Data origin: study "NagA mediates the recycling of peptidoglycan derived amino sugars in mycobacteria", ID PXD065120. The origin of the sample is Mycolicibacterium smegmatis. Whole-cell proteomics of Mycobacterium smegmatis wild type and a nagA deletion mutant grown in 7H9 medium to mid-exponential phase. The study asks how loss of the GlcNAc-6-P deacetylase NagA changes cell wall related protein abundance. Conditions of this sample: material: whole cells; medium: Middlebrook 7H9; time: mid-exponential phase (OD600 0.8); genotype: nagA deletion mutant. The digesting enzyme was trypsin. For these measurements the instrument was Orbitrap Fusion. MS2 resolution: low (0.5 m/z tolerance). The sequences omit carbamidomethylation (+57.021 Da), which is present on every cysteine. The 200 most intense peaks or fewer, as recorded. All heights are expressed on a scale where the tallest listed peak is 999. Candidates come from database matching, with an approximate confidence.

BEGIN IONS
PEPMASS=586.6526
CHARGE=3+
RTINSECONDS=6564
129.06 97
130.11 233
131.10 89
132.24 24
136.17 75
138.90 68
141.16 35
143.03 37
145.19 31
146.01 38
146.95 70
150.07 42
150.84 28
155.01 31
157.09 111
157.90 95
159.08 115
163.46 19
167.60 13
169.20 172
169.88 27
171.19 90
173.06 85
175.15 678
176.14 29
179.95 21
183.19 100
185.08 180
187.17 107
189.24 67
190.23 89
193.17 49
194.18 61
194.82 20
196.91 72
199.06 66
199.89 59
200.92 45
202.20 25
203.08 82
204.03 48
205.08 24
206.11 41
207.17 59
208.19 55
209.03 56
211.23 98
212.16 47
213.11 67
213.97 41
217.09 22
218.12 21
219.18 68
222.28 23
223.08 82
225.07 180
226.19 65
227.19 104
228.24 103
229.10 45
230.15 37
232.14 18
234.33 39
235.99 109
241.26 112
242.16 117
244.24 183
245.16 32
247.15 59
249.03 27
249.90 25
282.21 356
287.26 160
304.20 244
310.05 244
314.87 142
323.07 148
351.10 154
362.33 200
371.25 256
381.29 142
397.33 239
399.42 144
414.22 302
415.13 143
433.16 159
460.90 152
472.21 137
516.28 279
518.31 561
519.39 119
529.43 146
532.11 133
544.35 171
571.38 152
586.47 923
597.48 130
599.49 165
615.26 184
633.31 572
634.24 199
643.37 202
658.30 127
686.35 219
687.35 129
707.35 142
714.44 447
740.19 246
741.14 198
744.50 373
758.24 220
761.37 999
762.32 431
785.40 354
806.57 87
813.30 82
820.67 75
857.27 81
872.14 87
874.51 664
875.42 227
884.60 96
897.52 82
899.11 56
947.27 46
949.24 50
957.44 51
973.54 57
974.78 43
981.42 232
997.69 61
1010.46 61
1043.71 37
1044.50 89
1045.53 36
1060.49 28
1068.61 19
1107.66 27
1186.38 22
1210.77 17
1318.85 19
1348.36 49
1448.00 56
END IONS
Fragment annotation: 175.15 = y1+, 304.20 = y2+, 518.31 = y4+, 633.31 = y5+, 761.37 = y6+, 381.29 = y6++, 874.51 = y7+, 973.54 = y8+, 1044.50 = y9+, 169.20 = b2+, 282.21 = b3+, 714.44 = b7+, 785.40 = b8+, 884.60 = b9+, 997.69 = b10+, 157.09 = y1-H2O+, 1107.66 = b11-H2O+, 141.16 = a2+, 615.26 = b6+ or y5-H2O+, 519.39 = y4+ isotope, 634.24 = y5+ isotope, 762.32 = y6+ isotope, 875.42 = y7+ isotope, 1045.53 = y9+ isotope
Match: APLADFVAVLQDTLER - confident
Modified residues: none; Chemical formula: C79H128N20O25; Monoisotopic mass: 1756.9359 Da; Cleavages seen: 10 of 15; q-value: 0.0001; Species: Mycolicibacterium smegmatis; Precursor neutral mass: 1756.936 Da